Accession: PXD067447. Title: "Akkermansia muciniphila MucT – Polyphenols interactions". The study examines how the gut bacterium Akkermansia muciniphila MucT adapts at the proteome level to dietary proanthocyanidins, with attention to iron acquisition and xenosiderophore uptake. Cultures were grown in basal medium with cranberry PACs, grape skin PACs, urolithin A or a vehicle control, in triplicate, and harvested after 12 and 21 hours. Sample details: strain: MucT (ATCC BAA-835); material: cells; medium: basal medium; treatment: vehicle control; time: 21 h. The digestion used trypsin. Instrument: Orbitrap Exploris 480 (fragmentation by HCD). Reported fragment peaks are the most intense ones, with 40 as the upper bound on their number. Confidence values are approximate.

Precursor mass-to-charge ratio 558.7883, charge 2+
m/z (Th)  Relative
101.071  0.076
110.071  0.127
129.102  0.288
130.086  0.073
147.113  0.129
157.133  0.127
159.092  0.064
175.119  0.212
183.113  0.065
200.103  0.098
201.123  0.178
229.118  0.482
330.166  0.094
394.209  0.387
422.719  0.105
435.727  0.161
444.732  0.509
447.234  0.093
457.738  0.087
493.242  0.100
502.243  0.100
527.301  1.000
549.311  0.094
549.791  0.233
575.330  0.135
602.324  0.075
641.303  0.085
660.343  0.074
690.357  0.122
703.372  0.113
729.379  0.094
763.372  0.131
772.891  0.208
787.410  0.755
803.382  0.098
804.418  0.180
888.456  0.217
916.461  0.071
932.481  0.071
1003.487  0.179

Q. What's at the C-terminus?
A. Lysine, i.e. K.

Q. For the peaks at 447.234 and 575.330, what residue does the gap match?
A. Here the gap is 128.096, a match for lysine (K) with its residue mass of 128.095.

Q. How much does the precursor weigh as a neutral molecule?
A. 1115.562 Da, the result of (m/z minus 1.00728) times 2.

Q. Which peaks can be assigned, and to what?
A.
147.113 y1
447.234 y3
575.330 y4
690.357 y5
787.410 y6
394.209 y6^2
888.456 y7
444.732 y7^2
1003.487 y8
502.243 y8^2
229.118 b2
330.166 b3
129.102 y1-H2O
130.086 y1-NH3
435.727 y7-H2O^2
493.242 y8-H2O^2
201.123 a2
641.303 internal PDKNW
159.092 imm W

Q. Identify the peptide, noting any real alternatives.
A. LDTPDKNWK (high)
Probable second peptide in the scan: ALQTTADQIR, charge 2, m/z 558.81; its peaks: y1 175.119, y5 602.324, y6 703.372, y7 804.418, y8 932.481